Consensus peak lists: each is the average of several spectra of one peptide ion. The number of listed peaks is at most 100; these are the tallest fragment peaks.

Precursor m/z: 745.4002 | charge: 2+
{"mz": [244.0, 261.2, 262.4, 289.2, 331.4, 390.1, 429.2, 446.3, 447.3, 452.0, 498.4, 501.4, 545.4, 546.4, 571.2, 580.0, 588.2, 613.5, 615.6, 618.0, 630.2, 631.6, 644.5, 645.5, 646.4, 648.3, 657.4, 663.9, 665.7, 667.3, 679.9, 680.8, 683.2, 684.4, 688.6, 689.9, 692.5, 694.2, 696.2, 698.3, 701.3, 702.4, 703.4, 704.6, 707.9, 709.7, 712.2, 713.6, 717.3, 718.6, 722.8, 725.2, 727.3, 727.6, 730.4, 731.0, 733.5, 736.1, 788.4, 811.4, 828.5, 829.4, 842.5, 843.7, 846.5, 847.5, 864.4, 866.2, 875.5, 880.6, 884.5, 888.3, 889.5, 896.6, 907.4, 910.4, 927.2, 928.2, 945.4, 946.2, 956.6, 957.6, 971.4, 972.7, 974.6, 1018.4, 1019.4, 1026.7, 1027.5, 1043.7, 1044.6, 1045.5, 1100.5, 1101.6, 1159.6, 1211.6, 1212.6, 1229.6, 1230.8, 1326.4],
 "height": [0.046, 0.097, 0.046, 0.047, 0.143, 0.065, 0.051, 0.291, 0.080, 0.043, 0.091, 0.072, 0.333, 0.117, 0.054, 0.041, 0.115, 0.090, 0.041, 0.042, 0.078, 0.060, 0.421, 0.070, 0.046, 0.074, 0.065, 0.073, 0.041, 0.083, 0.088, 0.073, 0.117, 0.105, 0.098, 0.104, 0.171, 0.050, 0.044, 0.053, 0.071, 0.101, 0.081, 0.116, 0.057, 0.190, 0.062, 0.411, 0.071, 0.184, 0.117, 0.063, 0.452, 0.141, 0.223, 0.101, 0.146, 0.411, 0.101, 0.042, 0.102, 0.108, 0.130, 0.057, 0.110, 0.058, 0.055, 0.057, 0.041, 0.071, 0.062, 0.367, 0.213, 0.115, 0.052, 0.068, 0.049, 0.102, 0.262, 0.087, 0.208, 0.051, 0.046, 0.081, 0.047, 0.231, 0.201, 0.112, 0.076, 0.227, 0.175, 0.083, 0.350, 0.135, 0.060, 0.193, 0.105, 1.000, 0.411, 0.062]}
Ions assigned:
* 1229.6 = y12
* 644.5 = y6
* 736.1 = parent-H2O(2+)
* 1100.5 = y11
* 545.4 = y5
* 446.3 = y4
* 945.4 = b9
* 1043.7 = y10
* 730.4 = b7-NH3
* 956.6 = y9
* 331.4 = y3
* 1101.6 = y11 isotope
* 842.5 = y8
* 546.4 = y5 isotope
* 846.5 = b8
* 829.4 = b8-NH3
* 828.5 = b8-H2O
* 261.2 = b2
* 648.3 = b6
* 645.5 = y6 isotope
* 390.1 = b3
* 1159.6 = b11
* 847.5 = b8 isotope
* 957.6 = y9 isotope
Possible sequences:
#1 LM[+15.9949]EGSNVVVVDALK (99%)
PTMs: oxidation on M2; Explained intensity: 39%; Cleavages seen: 9 of 13

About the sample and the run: The material is from Schizosaccharomyces pombe. Method used for fragmentation: CID. The fragment scans are low resolution (about ±0.5 m/z).